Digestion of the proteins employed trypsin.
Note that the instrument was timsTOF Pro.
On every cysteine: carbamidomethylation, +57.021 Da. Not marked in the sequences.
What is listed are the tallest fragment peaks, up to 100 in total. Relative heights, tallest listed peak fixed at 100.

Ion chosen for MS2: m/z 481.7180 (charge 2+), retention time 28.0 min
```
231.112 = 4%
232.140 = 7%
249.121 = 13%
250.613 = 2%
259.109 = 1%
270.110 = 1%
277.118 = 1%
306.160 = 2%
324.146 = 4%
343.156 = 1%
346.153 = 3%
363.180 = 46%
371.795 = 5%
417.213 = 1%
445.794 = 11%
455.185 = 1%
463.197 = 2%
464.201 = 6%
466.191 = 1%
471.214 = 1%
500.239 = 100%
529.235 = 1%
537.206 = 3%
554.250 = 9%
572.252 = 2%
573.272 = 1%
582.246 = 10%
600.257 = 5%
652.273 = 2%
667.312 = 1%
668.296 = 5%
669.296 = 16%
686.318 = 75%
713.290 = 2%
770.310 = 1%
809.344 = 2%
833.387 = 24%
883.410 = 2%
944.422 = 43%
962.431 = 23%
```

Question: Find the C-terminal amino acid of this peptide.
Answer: It is arginine (R).

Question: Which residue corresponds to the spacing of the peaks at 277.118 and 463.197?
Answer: Peak-to-peak difference 186.079; matches tryptophan (W), residue mass 186.079.

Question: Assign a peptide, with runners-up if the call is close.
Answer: {"EFWHMGR": 0.99}

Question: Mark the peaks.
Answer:
* 232.140 = y2
* 249.121 = a2
* 259.109 = b2-H2O
* 277.118 = b2
* 324.146 = internal WH
* 346.153 = y3-NH3
* 363.180 = y3
* 455.185 = internal WHM
* 463.197 = b3
* 471.214 = internal FWH
* 500.239 = y4
* 582.246 = b4-H2O
* 600.257 = b4
* 669.296 = y5-NH3
* 686.318 = y5
* 713.290 = b5-H2O
* 770.310 = b6-H2O
* 833.387 = y6
* 962.431 = p

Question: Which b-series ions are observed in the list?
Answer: b2, b3 and b4.

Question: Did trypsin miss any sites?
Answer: No, none.